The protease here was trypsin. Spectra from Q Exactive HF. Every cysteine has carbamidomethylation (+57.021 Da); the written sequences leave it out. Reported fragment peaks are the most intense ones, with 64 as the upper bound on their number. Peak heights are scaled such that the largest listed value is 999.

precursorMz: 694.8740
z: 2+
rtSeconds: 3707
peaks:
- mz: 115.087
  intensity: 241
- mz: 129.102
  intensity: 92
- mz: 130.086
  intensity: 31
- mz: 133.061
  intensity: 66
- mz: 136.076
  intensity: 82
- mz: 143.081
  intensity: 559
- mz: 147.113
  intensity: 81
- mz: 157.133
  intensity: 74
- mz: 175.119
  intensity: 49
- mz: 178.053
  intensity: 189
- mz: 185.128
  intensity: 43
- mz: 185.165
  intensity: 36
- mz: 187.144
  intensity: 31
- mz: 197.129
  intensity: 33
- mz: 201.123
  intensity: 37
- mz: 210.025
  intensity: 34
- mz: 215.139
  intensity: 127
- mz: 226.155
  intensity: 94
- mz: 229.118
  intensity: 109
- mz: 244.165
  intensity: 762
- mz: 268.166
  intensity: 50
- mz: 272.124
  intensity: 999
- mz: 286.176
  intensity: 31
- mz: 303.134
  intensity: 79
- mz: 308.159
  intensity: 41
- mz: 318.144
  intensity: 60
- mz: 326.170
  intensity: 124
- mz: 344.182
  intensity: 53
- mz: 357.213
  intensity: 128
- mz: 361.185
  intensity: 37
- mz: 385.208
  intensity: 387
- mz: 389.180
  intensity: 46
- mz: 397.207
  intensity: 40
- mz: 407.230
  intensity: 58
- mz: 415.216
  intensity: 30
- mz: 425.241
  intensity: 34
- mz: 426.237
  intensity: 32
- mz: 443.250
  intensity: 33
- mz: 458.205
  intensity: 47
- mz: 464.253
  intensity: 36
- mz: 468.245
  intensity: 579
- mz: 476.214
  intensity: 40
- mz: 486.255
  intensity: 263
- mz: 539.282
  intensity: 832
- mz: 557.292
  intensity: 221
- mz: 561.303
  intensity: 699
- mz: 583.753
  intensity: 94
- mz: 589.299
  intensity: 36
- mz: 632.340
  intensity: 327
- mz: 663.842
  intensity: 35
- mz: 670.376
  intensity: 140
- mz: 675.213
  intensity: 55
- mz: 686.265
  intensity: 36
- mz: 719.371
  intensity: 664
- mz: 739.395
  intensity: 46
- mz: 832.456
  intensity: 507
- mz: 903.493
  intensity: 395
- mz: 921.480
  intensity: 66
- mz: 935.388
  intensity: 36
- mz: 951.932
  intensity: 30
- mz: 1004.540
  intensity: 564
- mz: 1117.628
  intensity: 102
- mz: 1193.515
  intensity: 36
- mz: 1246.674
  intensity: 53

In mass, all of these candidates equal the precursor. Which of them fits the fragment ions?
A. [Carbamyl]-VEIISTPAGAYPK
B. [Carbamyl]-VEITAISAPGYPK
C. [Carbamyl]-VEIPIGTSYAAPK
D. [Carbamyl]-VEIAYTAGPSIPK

The answer is B.

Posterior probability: 90%
Annotation: b2 at 272.12, b5-H2O at 539.28, y2 at 244.17, y5 at 561.30, y7 at 719.37, b4-H2O at 468.25, y10 at 1004.54, b1 at 143.08, y8 at 832.46, y9 at 903.49, b3 at 385.21, y6 at 632.34, b4 at 486.26, a1 at 115.09, b5 at 557.29, b6 at 670.38, a3 at 357.21, int. IT at 215.14, int. EIT-H2O at 326.17, y11 at 1117.63, y2-H2O at 226.16, y1-H2O at 129.10, immonium Y at 136.08, y1 at 147.11, int. AI-CO at 157.13, int. PGY at 318.14, y3 at 407.23, y12 at 1246.67, int. EIT at 344.18, int. ITA-H2O at 268.17, int. APGY at 389.18, b7-H2O at 739.40, int. AI at 185.13, y6-NH3++ at 308.16, int. IS at 201.12, y4 at 464.25, int. IT-H2O at 197.13, int. ITA at 286.18, int. IT-CO at 187.14, y1-NH3 at 130.09, int. EITA at 415.22